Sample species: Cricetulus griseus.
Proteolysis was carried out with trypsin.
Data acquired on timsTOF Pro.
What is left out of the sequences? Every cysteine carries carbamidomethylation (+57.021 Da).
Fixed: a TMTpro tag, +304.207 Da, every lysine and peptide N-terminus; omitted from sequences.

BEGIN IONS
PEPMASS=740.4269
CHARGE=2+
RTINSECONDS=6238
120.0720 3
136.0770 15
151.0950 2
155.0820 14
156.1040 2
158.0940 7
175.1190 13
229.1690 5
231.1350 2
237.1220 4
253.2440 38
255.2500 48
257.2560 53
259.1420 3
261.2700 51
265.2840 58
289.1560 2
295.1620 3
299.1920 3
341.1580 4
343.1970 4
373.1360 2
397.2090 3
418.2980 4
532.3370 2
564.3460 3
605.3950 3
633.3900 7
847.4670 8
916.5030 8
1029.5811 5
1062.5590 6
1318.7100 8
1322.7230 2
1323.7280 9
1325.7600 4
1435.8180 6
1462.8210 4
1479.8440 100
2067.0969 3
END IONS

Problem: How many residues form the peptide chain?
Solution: The peptide has 10 residues.

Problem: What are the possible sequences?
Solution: LNTPGELYIR
Confidence in the match: 0.99

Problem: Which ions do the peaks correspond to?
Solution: y1+ 175.1190 | y4+ 564.3460 | y7+ 847.4670 | y9+ 1062.5590 | b1+ 418.2980 | b2+ 532.3370 | b3+ 633.3900 | b6+ 916.5030 | b7+ 1029.5811 | y1-NH3+ 158.0940 | a3+ 605.3950 | precursor+ 1479.8440 | imm Y 136.0770

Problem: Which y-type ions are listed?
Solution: y1, y4, y7 and y9.

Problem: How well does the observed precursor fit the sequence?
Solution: From the calculated m/z, 740.4282, an error of -1.7 ppm follows.

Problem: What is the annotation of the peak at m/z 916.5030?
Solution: At m/z 916.5030 the ion is b6+, which denotes the first 6 residues (LNTPGE), charge 1+.